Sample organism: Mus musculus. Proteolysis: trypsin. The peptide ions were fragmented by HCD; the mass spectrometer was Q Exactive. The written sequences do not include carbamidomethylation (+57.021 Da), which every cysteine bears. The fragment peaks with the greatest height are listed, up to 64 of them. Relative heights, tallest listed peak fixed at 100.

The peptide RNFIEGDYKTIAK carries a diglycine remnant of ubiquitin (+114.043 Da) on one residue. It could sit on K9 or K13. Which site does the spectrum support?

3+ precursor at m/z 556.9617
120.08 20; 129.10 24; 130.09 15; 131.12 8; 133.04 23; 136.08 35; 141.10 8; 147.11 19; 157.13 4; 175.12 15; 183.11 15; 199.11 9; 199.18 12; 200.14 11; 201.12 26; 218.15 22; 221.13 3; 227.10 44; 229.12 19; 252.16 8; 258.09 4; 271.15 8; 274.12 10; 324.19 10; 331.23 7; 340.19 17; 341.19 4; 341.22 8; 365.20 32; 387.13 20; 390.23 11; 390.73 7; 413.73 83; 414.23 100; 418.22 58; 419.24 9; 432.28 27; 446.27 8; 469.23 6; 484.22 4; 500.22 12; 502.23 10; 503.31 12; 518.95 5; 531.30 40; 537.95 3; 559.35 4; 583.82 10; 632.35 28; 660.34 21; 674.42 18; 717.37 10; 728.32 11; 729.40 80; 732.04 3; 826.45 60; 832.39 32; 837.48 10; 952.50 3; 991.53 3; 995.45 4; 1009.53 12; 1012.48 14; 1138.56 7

The modification is placed on K9, which gives RNFIEGDYK[GG]TIAK. y1 at 147.11, y2 at 218.15 and y4 at 432.28 can be matched with the modification on K9, but not with it on K13.

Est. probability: 0.99
Peaks accounted for: b3 = 418.22; b4 = 531.30; imm. Y = 136.08; b7 = 832.39; a5 = 632.35; y4 = 432.28; y2-NH3 = 201.12; y1-H2O = 129.10; y2 = 218.15; b5 = 660.34; imm. F = 120.08; y1 = 147.11; y5 = 674.42; y1-NH3 = 130.09; a4 = 503.31; y8 = 1009.53; y2-H2O = 200.14; a3 = 390.23; y6 = 837.48; b6 = 717.37; b2 = 271.15; y3 = 331.23; b8 = 995.45; y7 = 952.50